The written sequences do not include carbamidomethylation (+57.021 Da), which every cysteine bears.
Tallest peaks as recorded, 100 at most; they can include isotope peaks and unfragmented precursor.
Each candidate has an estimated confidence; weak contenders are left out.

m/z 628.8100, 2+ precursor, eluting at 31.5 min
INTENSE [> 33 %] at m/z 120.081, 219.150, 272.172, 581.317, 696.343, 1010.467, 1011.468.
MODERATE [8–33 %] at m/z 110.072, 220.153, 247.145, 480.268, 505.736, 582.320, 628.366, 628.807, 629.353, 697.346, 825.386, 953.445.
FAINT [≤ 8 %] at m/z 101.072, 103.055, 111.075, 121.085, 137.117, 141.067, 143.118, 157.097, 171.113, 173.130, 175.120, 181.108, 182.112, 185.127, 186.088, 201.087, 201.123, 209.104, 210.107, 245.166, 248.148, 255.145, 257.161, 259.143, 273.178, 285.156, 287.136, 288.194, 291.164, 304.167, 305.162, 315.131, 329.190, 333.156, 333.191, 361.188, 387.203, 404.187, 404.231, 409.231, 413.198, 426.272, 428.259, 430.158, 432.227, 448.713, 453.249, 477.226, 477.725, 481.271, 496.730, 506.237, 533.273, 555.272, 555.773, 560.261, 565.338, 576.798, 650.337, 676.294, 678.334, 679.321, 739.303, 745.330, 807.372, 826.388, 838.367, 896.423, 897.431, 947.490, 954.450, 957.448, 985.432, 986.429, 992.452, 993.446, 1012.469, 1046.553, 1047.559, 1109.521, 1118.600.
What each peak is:
175.120 → y1
272.172 → y2
409.231 → y3
480.268 → y4
581.317 → y5
696.343 → y6
825.386 → y7
413.198 → y7(2+)
896.423 → y8
448.713 → y8(2+)
953.445 → y9
477.226 → y9(2+)
1010.467 → y10
505.736 → y10(2+)
555.272 → y11(2+)
247.145 → b2
304.167 → b3
361.188 → b4
432.227 → b5
676.294 → b7
985.432 → b10
255.145 → y2-17
678.334 → y6-18
679.321 → y6-17
807.372 → y7-18
404.187 → y7-18(2+)
992.452 → y10-18
496.730 → y10-18(2+)
219.150 → a2
333.191 → a4
404.231 → a5
957.448 → a10
628.807 → p(2+)
157.097 → internal VG
181.108 → internal AH-28
186.088 → internal GGA
201.087 → internal AE
209.104 → internal AH
285.156 → internal VGGA
315.131 → internal GGAE
110.072 → H immonium
120.081 → F immonium
111.075 → H immonium 13C
121.085 → F immonium 13C
210.107 → internal AH 13C
220.153 → a2 13C
248.148 → b2 13C
273.178 → y2 13C
477.725 → y9(2+) 13C
481.271 → y4 13C
506.237 → y10(2+) 13C
555.773 → y11(2+) 13C
582.320 → y5 13C
697.346 → y6 13C
826.388 → y7 13C
897.431 → y8 13C
954.450 → y9 13C
986.429 → b10 13C
993.446 → y10-18 13C
1011.468 → y10 13C
1012.469 → y10 13C2
Candidate sequences:
1. FVGGAEN[Deamidated]TAHPR	90%
Modified residues: deamidation on N7
Formula: C54H81N17O18
Monoisotopic mass: 1255.5945 Da
Precursor error: +8.7 ppm
Matched intensity: 86%
Backbone bonds with an ion: 11 of 11
Source protein: Insulin-like growth factor-binding protein 5 (IGFBP5, P24593)
Precursor neutral mass: 1255.605 Da
Order not fixed by the main ion series: none

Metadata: Derived from Homo sapiens. Proteins were subjected to digestion with trypsin. MS2 fragmentation method: HCD.